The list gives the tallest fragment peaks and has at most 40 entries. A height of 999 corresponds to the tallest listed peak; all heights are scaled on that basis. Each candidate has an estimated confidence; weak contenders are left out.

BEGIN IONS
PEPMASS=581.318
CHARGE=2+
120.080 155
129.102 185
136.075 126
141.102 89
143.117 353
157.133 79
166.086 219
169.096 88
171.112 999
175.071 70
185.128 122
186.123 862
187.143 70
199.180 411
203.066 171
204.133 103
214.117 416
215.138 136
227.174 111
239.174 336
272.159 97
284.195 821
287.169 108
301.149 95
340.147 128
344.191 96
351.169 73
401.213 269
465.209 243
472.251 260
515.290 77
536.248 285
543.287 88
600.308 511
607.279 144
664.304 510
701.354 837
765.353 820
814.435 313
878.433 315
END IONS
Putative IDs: {"VAIITGAAGGM(ox)GK": "secure, 99%"}
Formula: C49H88N14O16S; Monoisotopic mass: 1160.6223 Da; Matched intensity: 83%; Bond coverage: 9 of 12; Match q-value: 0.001; Residues whose order the peaks leave open: V1-A2, G12-K13
What each peak is: 204.133 y2, 351.169 y3, 465.209 y5, 536.248 y6, 607.279 y7, 664.304 y8, 765.353 y9, 878.433 y10, 171.112 b2, 284.195 b3, 129.102 y1-H2O, 186.123 y2-H2O, 287.169 y3-CH4SO, 344.191 y4-CH4SO, 401.213 y5-CH4SO, 472.251 y6-CH4SO, 543.287 y7-CH4SO, 600.308 y8-CH4SO, 701.354 y9-CH4SO, 814.435 y10-CH4SO, 143.117 a2, 157.133 internal-AI-CO, 185.128 internal-AI, 187.143 internal-IT-CO, 199.180 internal-II-CO, 215.138 internal-IT, 227.174 internal-II, 272.159 internal-ITG, 301.149 internal-TGAA

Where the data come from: Protease: trypsin. Acquired on Q Exactive. Charge deconvolution was applied to those fragments whose charge was readable.